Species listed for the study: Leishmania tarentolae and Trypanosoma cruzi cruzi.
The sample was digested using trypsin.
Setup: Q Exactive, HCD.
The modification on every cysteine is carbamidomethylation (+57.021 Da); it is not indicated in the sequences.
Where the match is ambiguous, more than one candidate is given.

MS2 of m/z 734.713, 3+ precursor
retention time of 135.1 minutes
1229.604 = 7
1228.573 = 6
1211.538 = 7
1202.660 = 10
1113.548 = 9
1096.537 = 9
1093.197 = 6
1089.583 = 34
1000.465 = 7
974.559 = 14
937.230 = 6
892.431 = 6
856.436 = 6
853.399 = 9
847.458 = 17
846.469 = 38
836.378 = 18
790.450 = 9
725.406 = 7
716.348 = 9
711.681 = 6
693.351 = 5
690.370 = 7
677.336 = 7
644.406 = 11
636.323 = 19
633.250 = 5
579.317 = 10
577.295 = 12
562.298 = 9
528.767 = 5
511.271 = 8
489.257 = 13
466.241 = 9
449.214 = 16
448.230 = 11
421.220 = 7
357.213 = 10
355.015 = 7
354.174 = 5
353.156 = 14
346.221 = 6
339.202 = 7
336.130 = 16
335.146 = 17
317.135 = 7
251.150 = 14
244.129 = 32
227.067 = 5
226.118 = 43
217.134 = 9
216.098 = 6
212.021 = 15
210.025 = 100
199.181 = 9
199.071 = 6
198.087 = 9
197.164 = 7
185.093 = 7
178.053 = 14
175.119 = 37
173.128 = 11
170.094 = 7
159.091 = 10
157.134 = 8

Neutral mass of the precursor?
The value is 2201.117 Da, the product of (m/z − 1.00728) and 3.

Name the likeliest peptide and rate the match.
#1 QSHLLNCFIDKLPFWQR [99%]

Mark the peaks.
159.091 imm. W, 175.119 y1, 198.087 b2-H2O, 199.071 b2-NH3, 216.098 b2, 244.129 DK internal, 251.150 HL internal, 335.146 b3-H2O, 336.130 b3-NH3, 353.156 b3, 357.213 IDK internal, 448.230 b4-H2O, 449.214 b4-NH3, 466.241 b4, 489.257 y3, 562.298 b5-NH3, 579.317 b5, 636.323 y4, 716.348 y5-NH3, 836.378 b7-NH3, 846.469 y6, 853.399 b7, 974.559 y7, 1000.465 b8, 1089.583 y8, 1096.537 b9-NH3, 1113.548 b9, 1202.660 y9, 1211.538 b10-NH3, 1228.573 b10

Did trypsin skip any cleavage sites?
1, on the C-terminal side of K11.

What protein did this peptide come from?
Small ribosomal subunit protein mS29 (LtaPh_1200400, A0A640KGW8, Leishmania tarentolae), residues 116 to 132.

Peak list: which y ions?
y1, y3, y4, y6, y7, y8 and y9.

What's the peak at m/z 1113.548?
m/z 1113.548: b9, the first 9 residues (QSHLLNCFI), charge 1+.